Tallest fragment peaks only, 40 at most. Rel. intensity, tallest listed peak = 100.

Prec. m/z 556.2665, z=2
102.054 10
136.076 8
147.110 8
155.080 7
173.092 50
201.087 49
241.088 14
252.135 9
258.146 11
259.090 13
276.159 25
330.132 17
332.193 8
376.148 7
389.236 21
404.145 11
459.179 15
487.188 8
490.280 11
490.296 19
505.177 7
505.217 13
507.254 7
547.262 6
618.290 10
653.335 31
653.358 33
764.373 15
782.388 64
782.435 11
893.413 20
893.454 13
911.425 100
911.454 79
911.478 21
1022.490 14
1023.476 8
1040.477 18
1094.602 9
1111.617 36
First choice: AEEEYTIEK, confident, 99%
PTMs: none; Error: +9.3 ppm; Share of listed intensity explained: 59%; Bond coverage: 8 of 8
Marked peaks:
102.054,Imm-E
136.076,Imm-Y
147.110,y1
173.092,a2
201.087,b2
258.146,y2-H2O
259.090,internal EE
276.159,y2
330.132,b3
389.236,y3
459.179,b4
490.280,y4
547.262,precursor-H2O^2
653.358,y5
764.373,y6-H2O
782.388,y6
893.413,y7-H2O
911.425,y7
1040.477,y8

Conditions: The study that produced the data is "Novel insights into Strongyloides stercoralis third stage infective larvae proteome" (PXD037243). Source organism: Strongyloides stercoralis. Conditions of this sample: material: infective third-stage larvae (iL3); time: 3 days agar plate culture; extract: RapiGest SF in TEAB lysate, tryptic digest. Protease: trypsin. Measurements were performed with TripleTOF 5600 as the instrument.